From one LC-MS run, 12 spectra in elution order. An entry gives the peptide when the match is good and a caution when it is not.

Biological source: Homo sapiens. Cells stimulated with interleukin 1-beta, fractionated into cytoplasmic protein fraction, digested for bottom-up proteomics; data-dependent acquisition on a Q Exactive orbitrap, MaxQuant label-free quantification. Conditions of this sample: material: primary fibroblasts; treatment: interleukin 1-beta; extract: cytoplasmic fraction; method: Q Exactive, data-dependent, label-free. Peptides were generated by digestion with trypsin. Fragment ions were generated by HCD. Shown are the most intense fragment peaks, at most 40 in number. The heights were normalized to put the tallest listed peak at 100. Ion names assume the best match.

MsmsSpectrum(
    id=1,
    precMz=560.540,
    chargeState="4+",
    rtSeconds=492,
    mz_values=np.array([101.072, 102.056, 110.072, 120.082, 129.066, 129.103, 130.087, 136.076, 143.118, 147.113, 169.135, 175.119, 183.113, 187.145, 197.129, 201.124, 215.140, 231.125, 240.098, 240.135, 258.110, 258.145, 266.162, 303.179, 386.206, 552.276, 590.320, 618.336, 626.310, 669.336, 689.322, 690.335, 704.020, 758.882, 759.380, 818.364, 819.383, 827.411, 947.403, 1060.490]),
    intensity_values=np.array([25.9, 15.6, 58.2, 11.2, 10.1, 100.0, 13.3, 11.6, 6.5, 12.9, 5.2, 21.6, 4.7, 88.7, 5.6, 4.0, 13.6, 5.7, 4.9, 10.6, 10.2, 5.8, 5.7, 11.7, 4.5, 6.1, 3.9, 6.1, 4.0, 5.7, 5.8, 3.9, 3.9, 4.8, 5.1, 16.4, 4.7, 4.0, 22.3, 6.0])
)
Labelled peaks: 175.119 y1, 303.179 y2, 689.322 y5, 818.364 y6, 947.403 y7, 1060.490 y8, 758.882 y12++, 827.411 y13++, 215.140 b2, 197.129 b2-H2O, 187.145 a2, 240.098 internal EQ-H2O, 240.135 internal KE-H2O, 258.110 internal EQ, 258.145 internal KE, 266.162 internal HK, 101.072 imm. Q, 102.056 imm. E, 110.072 imm. H, 759.380 y12++ 13C
Call: TIEQIHKEAKIEEQEEQR via the M+1 peak
Match confidence: probable, 90%
Lower-ranked matches: none close
From protein: Eukaryotic translation initiation factor 4 gamma 3 (EIF4G3, O43432); Precursor neutral mass: 2238.131 Da (M+1 peak)

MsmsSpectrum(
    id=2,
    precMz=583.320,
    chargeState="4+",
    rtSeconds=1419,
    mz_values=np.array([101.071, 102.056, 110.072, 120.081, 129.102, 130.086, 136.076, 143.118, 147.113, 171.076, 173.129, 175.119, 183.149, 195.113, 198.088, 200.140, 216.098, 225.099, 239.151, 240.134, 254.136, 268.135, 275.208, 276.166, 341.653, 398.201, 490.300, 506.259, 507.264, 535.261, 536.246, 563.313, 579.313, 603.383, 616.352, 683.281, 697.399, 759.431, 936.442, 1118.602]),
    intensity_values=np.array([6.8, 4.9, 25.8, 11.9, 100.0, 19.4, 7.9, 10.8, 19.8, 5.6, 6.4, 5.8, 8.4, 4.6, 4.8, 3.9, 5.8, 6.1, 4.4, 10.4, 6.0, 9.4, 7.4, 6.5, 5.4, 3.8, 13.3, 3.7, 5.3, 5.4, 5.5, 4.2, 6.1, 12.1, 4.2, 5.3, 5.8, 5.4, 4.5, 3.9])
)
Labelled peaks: 147.113 y1, 275.208 y2, 490.300 y4, 603.383 y5, 1118.602 y9, 616.352 y10++, 759.431 y13++, 216.098 b2, 129.102 y1-H2O, 130.086 y1-NH3, 198.088 b2-H2O, 398.201 b4-H2O, 535.261 b5-H2O, 536.246 b5-NH3, 268.135 b5-H2O++, 683.281 b6-NH3, 341.653 b6-H2O++, 101.071 a1, 200.140 internal AK, 225.099 internal SH, 102.056 imm. E, 110.072 imm. H
Call: QSLSHM(ox)LSAKLEEEKLSQKK
Match confidence: probable, 90%
Lower-ranked matches: none close
From protein: Coatomer subunit beta (COPB1, P53618); Precursor neutral mass: 2329.251 Da

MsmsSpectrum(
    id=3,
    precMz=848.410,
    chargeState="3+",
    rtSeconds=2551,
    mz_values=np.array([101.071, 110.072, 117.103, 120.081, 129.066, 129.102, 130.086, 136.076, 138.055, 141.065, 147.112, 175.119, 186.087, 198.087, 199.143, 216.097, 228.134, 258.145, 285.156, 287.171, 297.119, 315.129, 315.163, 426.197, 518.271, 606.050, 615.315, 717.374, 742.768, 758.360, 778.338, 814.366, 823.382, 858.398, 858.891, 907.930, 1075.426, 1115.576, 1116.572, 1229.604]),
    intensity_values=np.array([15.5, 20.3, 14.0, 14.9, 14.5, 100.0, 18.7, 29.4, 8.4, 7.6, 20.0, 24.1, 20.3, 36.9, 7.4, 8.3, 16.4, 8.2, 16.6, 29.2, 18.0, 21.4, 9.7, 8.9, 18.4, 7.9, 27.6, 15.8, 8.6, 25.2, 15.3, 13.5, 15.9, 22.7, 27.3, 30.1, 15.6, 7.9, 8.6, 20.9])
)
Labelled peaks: 147.112 y1, 717.374 y7, 1115.576 y12, 615.315 y14++, 758.360 y17++, 858.398 y19++, 907.930 y20++, 216.097 b3, 315.163 b4, 129.102 y1-H2O, 130.086 y1-NH3, 258.145 y2-H2O, 814.366 y18-NH3++, 141.065 b2-H2O, 198.087 b3-H2O, 426.197 b5-H2O, 287.171 a4, 186.087 internal GGA, 285.156 internal GQV, 297.119 internal EGQ-H2O, 315.129 internal EGQ, 101.071 imm. Q, 1116.572 y12 13C
Call: ASGVEGQVVAEGNDGGGGAGRPSLGSEK via the M+1 peak
Match confidence: probable, 90%
Lower-ranked matches: none close
From protein: Coiled-coil domain-containing protein 80 (CCDC80, Q76M96); Precursor neutral mass: 2542.208 Da (M+1 peak)

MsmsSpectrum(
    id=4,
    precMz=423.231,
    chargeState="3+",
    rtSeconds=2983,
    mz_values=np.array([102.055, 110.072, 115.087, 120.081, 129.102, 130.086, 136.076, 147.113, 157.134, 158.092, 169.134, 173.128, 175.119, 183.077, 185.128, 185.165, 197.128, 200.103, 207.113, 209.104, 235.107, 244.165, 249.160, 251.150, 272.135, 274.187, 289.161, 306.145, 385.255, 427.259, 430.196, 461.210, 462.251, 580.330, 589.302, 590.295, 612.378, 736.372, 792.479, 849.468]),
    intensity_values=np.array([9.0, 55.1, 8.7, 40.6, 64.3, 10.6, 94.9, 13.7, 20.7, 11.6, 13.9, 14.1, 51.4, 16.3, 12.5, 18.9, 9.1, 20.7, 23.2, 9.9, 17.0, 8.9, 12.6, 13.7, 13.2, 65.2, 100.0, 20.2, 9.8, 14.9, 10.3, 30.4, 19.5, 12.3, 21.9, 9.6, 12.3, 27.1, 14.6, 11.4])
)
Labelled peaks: 175.119 y1, 289.161 y2, 461.210 y4, 589.302 y5, 736.372 y6, 185.128 b2, 158.092 y1-NH3, 272.135 y2-NH3, 157.134 a2, 207.113 internal AY-CO, 235.107 internal AY, 306.145 internal AAY, 120.081 imm. F, 136.076 imm. Y
Call: IAAYLFKGN(deam)NR
Match confidence: confident, 98%
Lower-ranked matches: none close
From protein: Clathrin heavy chain 1 (CLTC, Q00610); Precursor neutral mass: 1266.671 Da

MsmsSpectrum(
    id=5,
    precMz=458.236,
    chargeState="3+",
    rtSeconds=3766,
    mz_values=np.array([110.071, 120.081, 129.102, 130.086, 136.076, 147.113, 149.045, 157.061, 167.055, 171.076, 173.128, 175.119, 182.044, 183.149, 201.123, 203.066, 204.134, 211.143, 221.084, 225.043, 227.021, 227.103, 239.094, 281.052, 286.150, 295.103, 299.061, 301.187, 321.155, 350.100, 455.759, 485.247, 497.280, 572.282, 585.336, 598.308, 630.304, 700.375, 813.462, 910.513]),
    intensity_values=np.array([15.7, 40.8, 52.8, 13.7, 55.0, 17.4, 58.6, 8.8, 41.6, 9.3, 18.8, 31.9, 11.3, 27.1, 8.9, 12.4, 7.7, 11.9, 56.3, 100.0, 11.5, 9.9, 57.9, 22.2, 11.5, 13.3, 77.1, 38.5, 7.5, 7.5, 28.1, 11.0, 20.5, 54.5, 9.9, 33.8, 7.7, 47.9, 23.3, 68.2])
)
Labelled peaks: 175.119 y1, 485.247 y3, 572.282 y4, 700.375 y5, 813.462 y6, 910.513 y7, 455.759 y7++, 630.304 y10++, 201.123 b2, 321.155 y2-NH3, 598.308 y10-CH4SO++, 173.128 a2, 350.100 internal SDM(ox), 120.081 imm. F, 136.076 imm. Y
Call: LSDM(ox)PLKSFYR
Match confidence: confident, 99%
Lower-ranked matches: none close
From protein: UDP-glucose:glycoprotein glucosyltransferase 1 (UGGT1, Q9NYU2); Precursor neutral mass: 1371.686 Da

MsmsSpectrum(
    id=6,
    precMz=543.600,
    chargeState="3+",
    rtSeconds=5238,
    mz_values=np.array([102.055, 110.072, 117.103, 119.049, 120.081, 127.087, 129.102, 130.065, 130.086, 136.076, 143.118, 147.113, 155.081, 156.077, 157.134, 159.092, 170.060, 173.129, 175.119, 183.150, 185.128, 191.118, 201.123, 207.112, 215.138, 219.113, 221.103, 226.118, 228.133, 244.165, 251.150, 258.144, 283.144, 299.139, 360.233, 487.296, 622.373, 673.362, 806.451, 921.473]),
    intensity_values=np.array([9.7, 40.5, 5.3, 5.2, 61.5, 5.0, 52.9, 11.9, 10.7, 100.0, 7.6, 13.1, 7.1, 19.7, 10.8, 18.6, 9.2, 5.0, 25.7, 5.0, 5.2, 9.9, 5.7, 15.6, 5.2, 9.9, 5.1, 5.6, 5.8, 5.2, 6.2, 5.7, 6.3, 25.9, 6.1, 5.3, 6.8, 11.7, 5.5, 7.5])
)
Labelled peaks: 147.113 y1, 360.233 y3, 622.373 y5, 129.102 y1-H2O, 130.086 y1-NH3, 806.451 y7-CH4SO, 921.473 y8-CH4SO, 299.139 a2, 120.081 imm. F, 136.076 imm. Y
Call: YYFAVDTM(ox)YVGRK
Match confidence: possible, 55%
Lower-ranked matches: none close
Precursor neutral mass: 1627.778 Da

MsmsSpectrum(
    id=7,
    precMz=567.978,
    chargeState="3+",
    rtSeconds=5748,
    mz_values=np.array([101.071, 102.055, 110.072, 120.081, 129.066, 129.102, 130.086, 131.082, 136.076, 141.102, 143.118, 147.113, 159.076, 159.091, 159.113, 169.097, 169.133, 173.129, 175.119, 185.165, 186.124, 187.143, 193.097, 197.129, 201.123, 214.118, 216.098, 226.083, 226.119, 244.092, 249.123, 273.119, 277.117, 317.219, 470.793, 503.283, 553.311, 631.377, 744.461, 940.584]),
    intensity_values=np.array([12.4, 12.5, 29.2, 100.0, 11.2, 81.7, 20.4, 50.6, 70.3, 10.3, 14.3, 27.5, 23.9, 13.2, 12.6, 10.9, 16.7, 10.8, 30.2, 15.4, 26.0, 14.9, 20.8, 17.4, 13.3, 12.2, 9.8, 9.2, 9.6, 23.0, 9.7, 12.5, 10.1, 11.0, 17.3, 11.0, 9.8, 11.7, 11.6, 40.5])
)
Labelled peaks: 147.113 y1, 317.219 y3, 159.113 y3++, 503.283 y5, 631.377 y6, 744.461 y7, 940.584 y9, 470.793 y9++, 159.076 b2, 273.119 b3, 129.102 y1-H2O, 130.086 y1-NH3, 131.082 a2, 169.133 internal PV-CO, 186.124 internal NV-CO, 197.129 internal PV, 214.118 internal NV, 216.098 internal NE-CO, 226.083 internal NE-H2O, 244.092 internal NE, 249.123 internal EF-CO, 277.117 internal EF, 102.055 imm. E, 120.081 imm. F
Call: SANVNEFPVLKADGIK
Match confidence: confident, 99%
Lower-ranked matches: none close
From protein: Exportin-2 (CSE1L, P55060); Precursor neutral mass: 1700.912 Da

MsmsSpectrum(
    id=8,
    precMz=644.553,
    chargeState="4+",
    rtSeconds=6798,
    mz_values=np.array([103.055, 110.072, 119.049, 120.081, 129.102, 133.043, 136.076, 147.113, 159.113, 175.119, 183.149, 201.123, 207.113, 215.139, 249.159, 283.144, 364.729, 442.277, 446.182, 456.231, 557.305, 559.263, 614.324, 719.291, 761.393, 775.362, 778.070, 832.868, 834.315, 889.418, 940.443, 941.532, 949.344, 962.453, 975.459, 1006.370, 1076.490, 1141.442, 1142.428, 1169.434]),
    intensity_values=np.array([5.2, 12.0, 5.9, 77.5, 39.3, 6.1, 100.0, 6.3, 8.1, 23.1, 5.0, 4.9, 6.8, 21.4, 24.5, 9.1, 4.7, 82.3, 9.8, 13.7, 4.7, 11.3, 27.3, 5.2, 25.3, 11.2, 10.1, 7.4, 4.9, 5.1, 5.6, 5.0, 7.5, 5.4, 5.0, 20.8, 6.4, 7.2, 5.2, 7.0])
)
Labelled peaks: 175.119 y1, 456.231 y4, 775.362 y12++, 832.868 y13++, 889.418 y14++, 975.459 y16++, 1076.490 y18++, 1006.370 y8-NH3, 249.159 a2, 215.139 internal TL, 446.182 internal ERC(cam), 559.263 internal IERC(cam), 110.072 imm. H, 120.081 imm. F, 133.043 imm. C(cam), 136.076 imm. Y
Call: LYFSDATLDKIERC(cam)EYDGSHR
Match confidence: probable, 90%
Lower-ranked matches: none close
From protein: Prolow-density lipoprotein receptor-related protein 1 (LRP1, Q07954); Precursor neutral mass: 2574.183 Da

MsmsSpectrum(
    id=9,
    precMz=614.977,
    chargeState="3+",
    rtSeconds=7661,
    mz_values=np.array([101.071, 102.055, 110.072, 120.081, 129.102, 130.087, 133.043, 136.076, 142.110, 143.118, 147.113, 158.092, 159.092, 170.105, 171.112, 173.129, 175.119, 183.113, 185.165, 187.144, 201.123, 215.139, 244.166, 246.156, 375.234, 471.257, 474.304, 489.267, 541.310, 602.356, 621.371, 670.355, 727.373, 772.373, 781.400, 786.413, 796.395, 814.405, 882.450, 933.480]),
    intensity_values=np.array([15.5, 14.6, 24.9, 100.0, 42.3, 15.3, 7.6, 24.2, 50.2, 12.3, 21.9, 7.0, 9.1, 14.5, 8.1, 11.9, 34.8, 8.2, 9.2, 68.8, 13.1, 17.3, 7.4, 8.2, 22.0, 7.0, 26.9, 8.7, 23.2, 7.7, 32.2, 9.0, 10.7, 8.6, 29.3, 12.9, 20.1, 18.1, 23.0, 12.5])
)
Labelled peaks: 175.119 y1, 375.234 y3, 474.304 y4, 621.371 y5, 781.400 y6, 882.450 y7, 541.310 b5, 670.355 b6, 727.373 b7, 814.405 b8, 158.092 y1-NH3, 120.081 b2-NH3++, 796.395 b8-H2O, 786.413 a8, 143.118 internal VA-CO, 171.112 internal VA, 173.129 internal SI-CO, 183.113 internal SI-H2O, 201.123 internal SI, 102.055 imm. E, 133.043 imm. C(cam)
Call: VRVADEGSFTC(cam)FVSIR
Match confidence: confident, 99%
Lower-ranked matches: none close
From protein: CD276 antigen (CD276, Q5ZPR3); Precursor neutral mass: 1841.909 Da

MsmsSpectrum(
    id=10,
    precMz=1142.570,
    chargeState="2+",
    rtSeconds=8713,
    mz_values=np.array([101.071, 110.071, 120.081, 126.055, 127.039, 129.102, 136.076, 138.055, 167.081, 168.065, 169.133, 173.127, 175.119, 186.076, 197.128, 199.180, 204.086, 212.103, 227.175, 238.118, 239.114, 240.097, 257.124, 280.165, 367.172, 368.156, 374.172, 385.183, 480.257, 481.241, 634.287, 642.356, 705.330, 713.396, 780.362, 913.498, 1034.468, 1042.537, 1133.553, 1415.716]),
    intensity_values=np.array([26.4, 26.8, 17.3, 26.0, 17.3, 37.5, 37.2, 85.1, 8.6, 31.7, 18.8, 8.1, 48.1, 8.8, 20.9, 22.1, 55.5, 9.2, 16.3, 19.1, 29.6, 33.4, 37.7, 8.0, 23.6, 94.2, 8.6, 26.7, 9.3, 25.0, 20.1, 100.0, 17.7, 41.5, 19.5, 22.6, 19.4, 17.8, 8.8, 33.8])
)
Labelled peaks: 175.119 y1, 642.356 y5, 713.396 y6, 1415.716 y12, 257.124 b2, 385.183 b3, 239.114 b2-H2O, 240.097 b2-NH3, 367.172 b3-H2O, 368.156 b3-NH3, 480.257 b4-H2O, 481.241 b4-NH3, 780.362 b8-NH3, 101.071 a1, 1133.553 precursor-NH3++, 374.172 internal PFE, 120.081 imm. F
Call: QQQLAGNGAPFEESLAPLQER via the M+1 peak
Match confidence: possible, 55%
Lower-ranked matches: QQQLAGN(deam)GAPFEESLAPLQER, unlikely, 35%
From protein: Signal transducer and activator of transcription 6 (STAT6, P42226); Precursor neutral mass: 2283.125 Da (M+1 peak)

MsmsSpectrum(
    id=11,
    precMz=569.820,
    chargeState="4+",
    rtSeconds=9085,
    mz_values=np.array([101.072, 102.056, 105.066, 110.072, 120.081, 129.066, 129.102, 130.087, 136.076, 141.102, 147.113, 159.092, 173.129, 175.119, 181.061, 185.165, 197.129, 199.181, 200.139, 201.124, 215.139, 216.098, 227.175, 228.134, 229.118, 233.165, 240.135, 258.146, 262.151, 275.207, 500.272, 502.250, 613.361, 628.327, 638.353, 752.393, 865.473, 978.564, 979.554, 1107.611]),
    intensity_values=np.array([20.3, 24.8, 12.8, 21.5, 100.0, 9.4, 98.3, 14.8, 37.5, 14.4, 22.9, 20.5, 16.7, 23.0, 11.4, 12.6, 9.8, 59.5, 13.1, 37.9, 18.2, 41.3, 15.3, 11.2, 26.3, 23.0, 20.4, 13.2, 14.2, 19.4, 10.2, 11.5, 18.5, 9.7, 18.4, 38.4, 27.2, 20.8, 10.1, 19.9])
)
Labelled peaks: 147.113 y1, 275.207 y2, 638.353 y5, 752.393 y6, 865.473 y7, 978.564 y8, 1107.611 y9, 227.175 b2, 613.361 b5, 129.102 y1-H2O, 130.087 y1-NH3, 199.181 a2, 500.272 internal IKEE, 101.072 imm. Q, 102.056 imm. E, 120.081 imm. F
Call: LIKEELQSQVELLNSFEKK via the M+1 peak
Match confidence: probable, 90%
Lower-ranked matches: none close
From protein: Tripeptidyl-peptidase 2 (TPP2, P29144); Precursor neutral mass: 2275.251 Da (M+1 peak)

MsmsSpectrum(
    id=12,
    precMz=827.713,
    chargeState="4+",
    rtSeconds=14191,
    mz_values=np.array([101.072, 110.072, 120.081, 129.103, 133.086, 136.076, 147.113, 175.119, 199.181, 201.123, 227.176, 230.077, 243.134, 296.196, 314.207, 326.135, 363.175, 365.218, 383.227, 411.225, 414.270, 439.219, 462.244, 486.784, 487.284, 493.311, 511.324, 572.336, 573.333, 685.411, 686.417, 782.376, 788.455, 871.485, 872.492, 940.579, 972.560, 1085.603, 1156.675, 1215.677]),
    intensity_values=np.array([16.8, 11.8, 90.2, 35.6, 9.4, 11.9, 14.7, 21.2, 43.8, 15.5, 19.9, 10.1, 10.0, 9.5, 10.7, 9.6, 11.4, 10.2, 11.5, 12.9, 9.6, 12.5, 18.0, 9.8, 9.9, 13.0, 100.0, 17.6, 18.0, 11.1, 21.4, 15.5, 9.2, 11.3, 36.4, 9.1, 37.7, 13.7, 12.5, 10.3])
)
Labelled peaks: 147.113 y1, 414.270 y4, 511.324 y5, 972.560 y10, 486.784 y10++, 1156.675 y12, 227.176 b2, 314.207 b3, 940.579 b9, 129.103 y1-H2O, 296.196 b3-H2O, 199.181 a2, 201.123 internal LS, 230.077 internal DN, 363.175 internal APGH, 365.218 internal AVPP, 462.244 internal PGHAV, 101.072 imm. Q, 110.072 imm. H, 120.081 imm. F, 487.284 y10++ 13C
Call: LLSVKGTLQQFVDNFFQSVLAPGHAVPPAVK
Match confidence: probable, 90%
Lower-ranked matches: none close
From protein: Plexin-B2 (PLXNB2, O15031); Precursor neutral mass: 3306.823 Da